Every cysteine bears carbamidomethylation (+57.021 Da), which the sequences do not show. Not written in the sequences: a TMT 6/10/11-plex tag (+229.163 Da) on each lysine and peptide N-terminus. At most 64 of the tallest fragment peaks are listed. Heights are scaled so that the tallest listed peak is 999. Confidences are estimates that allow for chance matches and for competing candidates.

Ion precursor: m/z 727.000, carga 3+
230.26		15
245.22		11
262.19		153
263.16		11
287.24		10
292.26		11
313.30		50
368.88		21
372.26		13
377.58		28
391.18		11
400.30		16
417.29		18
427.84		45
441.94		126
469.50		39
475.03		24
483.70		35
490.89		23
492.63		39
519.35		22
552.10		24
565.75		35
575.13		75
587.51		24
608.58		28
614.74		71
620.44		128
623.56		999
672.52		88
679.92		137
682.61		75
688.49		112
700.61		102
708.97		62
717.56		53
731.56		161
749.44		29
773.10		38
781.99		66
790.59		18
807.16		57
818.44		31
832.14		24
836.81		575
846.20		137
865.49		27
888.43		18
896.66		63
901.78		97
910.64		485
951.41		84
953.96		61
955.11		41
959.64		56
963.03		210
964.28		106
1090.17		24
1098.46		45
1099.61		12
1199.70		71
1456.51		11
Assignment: GLS[+79.9663]RQETFDSETQESR (0.99)
Monoisotopic mass: 2177.9793 Da
Cleavages seen: 9 of 15
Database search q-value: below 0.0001
Protein: Voltage-dependent L-type calcium channel subunit beta-2 (CACNB2, Q08289)
Position in protein: 548-563
Organism: Homo sapiens
Neutral mass: 2177.978 Da
Fragment assignments: y2 (262.19), b4-98^2 (313.30), b5-98^2 (377.58), b6-98^2 (441.94), b3-98 (469.50), b6^2 (490.89), b7-98^2 (492.63), y4 (519.35), b8-98^2 (565.75), y5 (620.44), b9-98^2 (623.56), b9^2 (672.52), b11-98^2 or y6-18 (731.56), y6 (749.44), b12-98^2 (781.99), y13^2 (807.16), y7-18 (818.44), y7 (836.81), b13-98^2 (846.20), b14-98^2 (910.64), y8 (951.41), b15-98^2 (953.96), b14^2 (959.64), y9 (1098.46), y9 iso1 (1099.61), y10 (1199.70)

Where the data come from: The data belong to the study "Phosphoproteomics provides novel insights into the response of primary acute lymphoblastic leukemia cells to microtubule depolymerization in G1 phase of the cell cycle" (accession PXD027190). Sample organism: Homo sapiens. Sample conditions: strain: ALL-5 primary acute lymphoblastic leukemia cells; material: cells (G1 phase, elutriated); health: acute lymphoblastic leukemia; medium: Iscove's Modified Dulbecco's Medium with supplements; extract: phosphopeptide enriched (TiO2 and Fe-NTA). Proteolysis was carried out with trypsin. Instrument | Orbitrap Fusion Lumos. Low-resolution MS/MS; allow 0.5 m/z on fragment masses.